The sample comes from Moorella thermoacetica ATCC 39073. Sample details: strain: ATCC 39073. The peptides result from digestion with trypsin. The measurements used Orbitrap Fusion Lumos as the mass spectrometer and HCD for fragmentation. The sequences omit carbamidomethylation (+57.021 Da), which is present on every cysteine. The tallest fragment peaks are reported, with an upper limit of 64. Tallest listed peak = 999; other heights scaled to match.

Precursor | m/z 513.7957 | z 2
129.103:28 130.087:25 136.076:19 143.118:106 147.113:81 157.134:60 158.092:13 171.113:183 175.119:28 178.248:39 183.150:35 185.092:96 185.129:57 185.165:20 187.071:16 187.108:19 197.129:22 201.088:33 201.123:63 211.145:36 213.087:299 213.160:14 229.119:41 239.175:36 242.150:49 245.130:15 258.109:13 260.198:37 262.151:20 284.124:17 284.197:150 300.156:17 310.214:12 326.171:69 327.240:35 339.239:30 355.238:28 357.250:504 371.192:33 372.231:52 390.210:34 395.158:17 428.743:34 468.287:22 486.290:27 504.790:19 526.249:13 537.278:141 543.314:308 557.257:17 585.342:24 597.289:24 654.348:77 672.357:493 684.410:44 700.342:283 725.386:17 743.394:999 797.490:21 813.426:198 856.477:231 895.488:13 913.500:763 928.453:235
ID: LGLAEGEPLK
Confidence: very high, 99%
Molecular formula: C46H79N11O15
Error: +1.1 ppm
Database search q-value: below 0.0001
Residues whose order the peaks leave open: none
Annotation: y1-H2O+ 129.10 | y1-NH3+ 130.09 | a2+ 143.12 | y1+ 147.11 | int. LA-CO 157.13 | b2+ 171.11 | int. PL-CO 183.15 | int. LA 185.13 | int. EG 187.07 | int. AE 201.09 | int. PL 211.15 | int. GLA 242.15 | int. AEG 258.11 | y2+ 260.20 | int. GEP 284.12 | b3+ 284.20 | a4+ 327.24 | y3-H2O+ 339.24 | b4+ 355.24 | y3+ 357.25 | int. GLAE 371.19 | y8++ 428.74 | y4-H2O+ 468.29 | y4+ 486.29 | precursor-H2O++ 504.79 | y5+ 543.31 | y6-H2O+ 654.35 | y6+ 672.36 | y7-H2O+ 725.39 | y7+ 743.39 | y8+ 856.48 | y9-H2O+ 895.49 | y9+ 913.50